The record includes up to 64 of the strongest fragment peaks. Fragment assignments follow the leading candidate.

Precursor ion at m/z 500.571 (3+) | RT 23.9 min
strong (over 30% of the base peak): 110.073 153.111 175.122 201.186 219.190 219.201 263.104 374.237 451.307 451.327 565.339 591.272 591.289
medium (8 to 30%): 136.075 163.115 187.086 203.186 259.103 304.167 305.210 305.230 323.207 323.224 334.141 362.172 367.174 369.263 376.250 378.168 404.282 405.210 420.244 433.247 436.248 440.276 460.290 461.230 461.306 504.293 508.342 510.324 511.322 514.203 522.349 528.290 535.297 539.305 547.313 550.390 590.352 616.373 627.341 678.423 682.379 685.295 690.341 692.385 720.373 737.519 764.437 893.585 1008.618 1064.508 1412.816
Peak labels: 136.075 -> immonium Y; 175.122 -> y1; 263.104 -> b2; 304.167 -> y2; 362.172 -> b3; 378.168 -> int. VYD; 405.210 -> y3; 433.247 -> a4; 461.230 -> b4; 591.272 -> y5; 690.341 -> y6
Top candidate: FDVVYDAVGETER (confidence 99%)
Molecular formula: C66H98N16O24; Monoisotopic mass: 1498.6940 Da; Bond coverage: 8 of 12; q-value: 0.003; Neutral mass: 1498.691 Da; Order not fixed by the main ion series: F1-D2, Y5-A7, G9-E10

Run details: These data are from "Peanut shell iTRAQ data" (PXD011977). Source organism: Arachis hypogaea. Recorded for this sample: run type: fraction series; material: shell; extract: high-pH reversed-phase peptide fraction; itraq channels: mixed treatment conditions. The peptides come from proteins digested with trypsin. The spectra were recorded on TripleTOF 5600.